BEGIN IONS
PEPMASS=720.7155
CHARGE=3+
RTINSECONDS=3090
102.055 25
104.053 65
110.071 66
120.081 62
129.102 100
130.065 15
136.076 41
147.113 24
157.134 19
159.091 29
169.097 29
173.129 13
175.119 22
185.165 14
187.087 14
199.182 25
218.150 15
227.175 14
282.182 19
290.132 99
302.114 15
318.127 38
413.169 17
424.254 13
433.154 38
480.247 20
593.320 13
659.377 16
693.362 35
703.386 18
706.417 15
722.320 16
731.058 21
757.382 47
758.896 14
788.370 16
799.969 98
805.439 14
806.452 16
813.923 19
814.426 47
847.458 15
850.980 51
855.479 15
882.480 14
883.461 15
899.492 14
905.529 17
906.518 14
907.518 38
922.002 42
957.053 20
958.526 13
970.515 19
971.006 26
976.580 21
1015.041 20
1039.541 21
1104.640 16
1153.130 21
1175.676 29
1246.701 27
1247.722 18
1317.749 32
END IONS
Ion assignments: 102.055 is imm. E | 104.053 is imm. M | 120.081 is imm. F | 129.102 is y1-H2O | 147.113 is y1 | 159.091 is imm. W | 169.097 is PA internal | 199.182 is LL-CO internal | 227.175 is LL internal | 282.182 is PAL internal | 290.132 is a2 | 302.114 is WD internal | 318.127 is b2 | 413.169 is DEPA internal | 424.254 is PALAA internal | 433.154 is b3 | 480.247 is y4 | 593.320 is y5 | 659.377 is y13++ | 706.417 is y6 | 799.969 is y16++ | 855.479 is y17-H2O++ | 922.002 is y18++ | 976.580 is y9 | 1015.041 is y19++ | 1104.640 is y10 | 1175.676 is y11 | 1246.701 is y12 | 1317.749 is y13
Peptide: MWDEPALAAAQAAKLLGFEK, probability 90%
Error: +7.5 ppm; Bonds covered: 13 of 19; Precursor neutral mass: 2159.125 Da; Stretches of unproven order: P5-L7, A12-K14, G17-E19

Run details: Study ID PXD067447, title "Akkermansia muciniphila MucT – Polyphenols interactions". The sample under study is from Akkermansia muciniphila ATCC BAA-835. The study examines how the gut bacterium Akkermansia muciniphila MucT adapts at the proteome level to dietary proanthocyanidins, with attention to iron acquisition and xenosiderophore uptake. Cultures were grown in basal medium with cranberry PACs, grape skin PACs, urolithin A or a vehicle control, in triplicate, and harvested after 12 and 21 hours. Experimental condition: strain: MucT (ATCC BAA-835); material: cells; medium: basal medium; treatment: vehicle control; time: 21 h. Digestion of the proteins employed trypsin. The peptide ions were fragmented by HCD; the mass spectrometer was Orbitrap Exploris 480.